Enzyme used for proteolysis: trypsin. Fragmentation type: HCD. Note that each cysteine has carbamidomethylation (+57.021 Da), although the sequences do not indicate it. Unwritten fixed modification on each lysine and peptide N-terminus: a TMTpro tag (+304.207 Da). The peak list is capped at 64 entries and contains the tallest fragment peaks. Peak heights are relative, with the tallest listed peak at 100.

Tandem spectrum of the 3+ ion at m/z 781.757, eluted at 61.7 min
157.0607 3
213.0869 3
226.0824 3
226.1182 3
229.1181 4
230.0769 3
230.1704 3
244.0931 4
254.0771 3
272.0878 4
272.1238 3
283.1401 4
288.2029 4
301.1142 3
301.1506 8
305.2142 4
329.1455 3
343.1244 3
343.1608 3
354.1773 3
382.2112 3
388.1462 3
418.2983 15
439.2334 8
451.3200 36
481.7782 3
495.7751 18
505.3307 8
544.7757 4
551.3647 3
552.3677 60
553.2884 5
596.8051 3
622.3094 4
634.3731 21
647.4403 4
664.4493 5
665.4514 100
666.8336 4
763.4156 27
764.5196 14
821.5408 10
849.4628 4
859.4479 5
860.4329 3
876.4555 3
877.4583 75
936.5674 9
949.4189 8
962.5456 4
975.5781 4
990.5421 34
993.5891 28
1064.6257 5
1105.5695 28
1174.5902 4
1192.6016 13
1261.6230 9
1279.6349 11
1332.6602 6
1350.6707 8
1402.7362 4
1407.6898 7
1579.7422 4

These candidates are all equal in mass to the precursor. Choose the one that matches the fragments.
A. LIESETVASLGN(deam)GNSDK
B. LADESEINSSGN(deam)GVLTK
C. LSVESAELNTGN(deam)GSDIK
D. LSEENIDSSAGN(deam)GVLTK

D, peptide LSEENIDSSAGN(deam)GVLTK. Matched b and y ions stand at 2 for A, 11 for B, 3 for C and 20 for D.

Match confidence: secure
Identified fragments:
m/z 665.4514: y3
m/z 877.4583: b5
m/z 552.3677: y2
m/z 451.3200: y1
m/z 990.5421: b6
m/z 1105.5695: b7
m/z 993.5891: y7
m/z 763.4156: b4
m/z 634.3731: b3
m/z 418.2983: b1
m/z 764.5196: y4
m/z 1192.6016: b8
m/z 1279.6349: b9
m/z 821.5408: y5
m/z 1261.6230: b9-18
m/z 936.5674: y6
m/z 505.3307: b2
m/z 1350.6707: b10
m/z 1407.6898: b11
m/z 1332.6602: b10-18
m/z 1064.6257: y8
m/z 859.4479: b5-18
m/z 975.5781: y7-18
m/z 1174.5902: b8-18
m/z 305.2142: whole tag
m/z 962.5456: a6
m/z 647.4403: y3-18
m/z 244.0931: int EN
m/z 229.1181: int ID
m/z 1579.7422: b13
m/z 849.4628: a5
m/z 272.1238: int N(deam)GV
m/z 860.4329: b5-17
m/z 226.0824: int EN-18
m/z 343.1608: int NID
m/z 230.0769: int GN(deam)G
m/z 301.1142: int AGN(deam)G
m/z 329.1455: int GN(deam)GV